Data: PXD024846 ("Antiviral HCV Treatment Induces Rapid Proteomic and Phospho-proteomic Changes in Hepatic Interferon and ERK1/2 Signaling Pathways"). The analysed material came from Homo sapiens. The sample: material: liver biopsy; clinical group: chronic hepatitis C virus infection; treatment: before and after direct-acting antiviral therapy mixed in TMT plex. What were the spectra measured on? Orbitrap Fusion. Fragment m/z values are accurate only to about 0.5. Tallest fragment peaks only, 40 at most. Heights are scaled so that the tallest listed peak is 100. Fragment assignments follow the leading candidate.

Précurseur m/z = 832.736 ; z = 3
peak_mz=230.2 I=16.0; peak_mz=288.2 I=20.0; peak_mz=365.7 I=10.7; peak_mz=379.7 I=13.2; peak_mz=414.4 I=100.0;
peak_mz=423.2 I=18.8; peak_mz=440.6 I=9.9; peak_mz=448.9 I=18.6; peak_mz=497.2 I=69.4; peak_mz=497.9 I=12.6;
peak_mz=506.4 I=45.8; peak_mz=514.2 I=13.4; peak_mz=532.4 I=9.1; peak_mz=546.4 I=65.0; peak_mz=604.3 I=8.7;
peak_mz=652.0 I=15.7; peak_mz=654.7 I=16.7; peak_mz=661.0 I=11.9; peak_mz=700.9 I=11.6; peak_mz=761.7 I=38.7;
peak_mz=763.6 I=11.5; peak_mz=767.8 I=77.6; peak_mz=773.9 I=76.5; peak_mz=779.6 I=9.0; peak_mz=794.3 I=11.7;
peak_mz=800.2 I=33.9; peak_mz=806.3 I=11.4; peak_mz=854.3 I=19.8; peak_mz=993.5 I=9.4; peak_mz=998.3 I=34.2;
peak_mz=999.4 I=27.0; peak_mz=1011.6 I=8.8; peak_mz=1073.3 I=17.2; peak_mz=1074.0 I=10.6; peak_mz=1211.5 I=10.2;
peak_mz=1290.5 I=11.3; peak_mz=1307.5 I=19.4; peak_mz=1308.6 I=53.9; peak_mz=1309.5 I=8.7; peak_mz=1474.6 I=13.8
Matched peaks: 288.2: y2; 514.2: y4; 854.3: y8; 1290.5: y12; 423.2: b4²⁺; 604.3: b7²⁺; 497.2: y4-NH3; 1011.6: b6-H3PO4; 506.4: b6-H3PO4²⁺; 661.0: b9-H3PO4²⁺; 700.9: b9-H2O²⁺; 800.2: p-H3PO4³⁺
What it could be:
  (+229.16)-GNK(+229.16)SPS(+79.97)PPDGS(+79.97)PAATPEIR (unlikely)
  (+229.16)-GNK(+229.16)S(+79.97)PS(+79.97)PPDGSPAATPEIR (unlikely)
  (+229.16)-GNK(+229.16)S(+79.97)PSPPDGS(+79.97)PAATPEIR (unlikely)
  (+229.16)-GNK(+229.16)SPS(+79.97)PPDGSPAAT(+79.97)PEIR (unlikely)
The doubt is over which residue is modified.
Source protein: Myc box-dependent-interacting protein 1 (BIN1, O00499)
Taxon: Homo sapiens
Measured neutral mass: 2495.186 Da